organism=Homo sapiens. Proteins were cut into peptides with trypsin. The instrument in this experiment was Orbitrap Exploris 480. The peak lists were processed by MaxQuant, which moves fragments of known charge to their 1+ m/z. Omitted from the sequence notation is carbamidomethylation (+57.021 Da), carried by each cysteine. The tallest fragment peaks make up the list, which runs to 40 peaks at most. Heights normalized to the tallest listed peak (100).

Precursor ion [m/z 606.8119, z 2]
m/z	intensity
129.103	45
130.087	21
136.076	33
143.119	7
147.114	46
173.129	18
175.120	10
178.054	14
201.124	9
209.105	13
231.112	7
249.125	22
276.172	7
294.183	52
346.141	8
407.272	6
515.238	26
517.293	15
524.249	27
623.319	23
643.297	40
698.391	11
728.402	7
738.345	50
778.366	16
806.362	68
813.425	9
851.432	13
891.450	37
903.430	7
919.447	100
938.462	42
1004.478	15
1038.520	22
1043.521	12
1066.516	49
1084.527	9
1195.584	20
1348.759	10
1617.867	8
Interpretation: RGWDQYLFK (0.99)
Mods: none
Theoretical neutral mass: 1211.6087 Da
Mass error: +0.4 ppm
Explained intensity: 62%
Bonds covered: 6 of 8
Protein: F-box/WD repeat-containing protein 11 (FBXW11, Q9UKB1)
Measured neutral mass: 1211.609 Da
Peaks accounted for: 129.103 [y1-H2O] | 130.087 [y1-NH3] | 136.076 [imm. Y] | 147.114 [y1] | 276.172 [y2-H2O] | 294.183 [y2] | 407.272 [y3] | 515.238 [b4] | 643.297 [b5] | 698.391 [y5] | 778.366 [a6] | 806.362 [b6] | 813.425 [y6] | 891.450 [a7] | 919.447 [b7] | 1038.520 [a8] | 1066.516 [b8]